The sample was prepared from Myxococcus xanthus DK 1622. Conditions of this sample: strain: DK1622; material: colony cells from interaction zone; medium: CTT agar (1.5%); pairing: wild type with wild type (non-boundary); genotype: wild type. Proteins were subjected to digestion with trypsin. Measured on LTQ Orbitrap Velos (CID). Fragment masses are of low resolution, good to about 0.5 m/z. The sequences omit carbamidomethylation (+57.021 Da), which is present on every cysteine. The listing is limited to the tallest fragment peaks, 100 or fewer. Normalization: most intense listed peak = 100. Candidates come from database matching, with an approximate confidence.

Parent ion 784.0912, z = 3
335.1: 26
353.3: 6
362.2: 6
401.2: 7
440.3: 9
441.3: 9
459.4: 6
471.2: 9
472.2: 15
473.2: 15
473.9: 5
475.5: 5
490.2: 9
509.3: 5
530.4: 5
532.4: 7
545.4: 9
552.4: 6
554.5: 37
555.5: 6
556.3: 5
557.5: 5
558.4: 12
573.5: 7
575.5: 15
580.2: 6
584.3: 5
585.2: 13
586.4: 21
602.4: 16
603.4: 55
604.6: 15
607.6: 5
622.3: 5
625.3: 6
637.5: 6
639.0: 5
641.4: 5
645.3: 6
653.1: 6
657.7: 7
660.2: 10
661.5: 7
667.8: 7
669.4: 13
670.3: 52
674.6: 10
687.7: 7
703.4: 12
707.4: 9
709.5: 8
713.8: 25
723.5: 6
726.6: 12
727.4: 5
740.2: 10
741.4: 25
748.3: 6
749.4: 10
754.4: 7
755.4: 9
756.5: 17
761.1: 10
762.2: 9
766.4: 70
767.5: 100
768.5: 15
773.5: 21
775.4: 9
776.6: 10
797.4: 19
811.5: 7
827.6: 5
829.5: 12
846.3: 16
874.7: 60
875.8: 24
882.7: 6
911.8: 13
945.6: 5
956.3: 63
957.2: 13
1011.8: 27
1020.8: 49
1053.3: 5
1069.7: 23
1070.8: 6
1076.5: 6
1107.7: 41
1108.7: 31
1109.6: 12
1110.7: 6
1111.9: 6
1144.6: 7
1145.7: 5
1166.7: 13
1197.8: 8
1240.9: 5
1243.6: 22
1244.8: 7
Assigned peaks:
440.3,b4+
554.5,y10++
586.4,b5-NH3+
603.4,b5+
604.6,b5+ isotope
667.8,y12++
703.4,y13++
726.6,y6+
727.4,y6+ isotope
755.4,b7-H2O+
756.5,b7-NH3+
761.1,y14++
773.5,b7+
797.4,y7+
846.3,y16++
874.7,y17++
945.6,b9+
956.3,y18++
1069.7,y20++
1107.7,y10+
1108.7,y10+ isotope
1144.6,b11+
1145.7,b11+ isotope
Top hit: VLVQYGLGDAQVPNVATELHAR (99%)
PTMs: none
Mass error: +3.3 ppm
Taxon: Myxococcus xanthus
Precursor neutral mass: 2349.252 Da
Residues whose order the peaks leave open: V1-L2, V3-Q4, P13-V15, T17-R22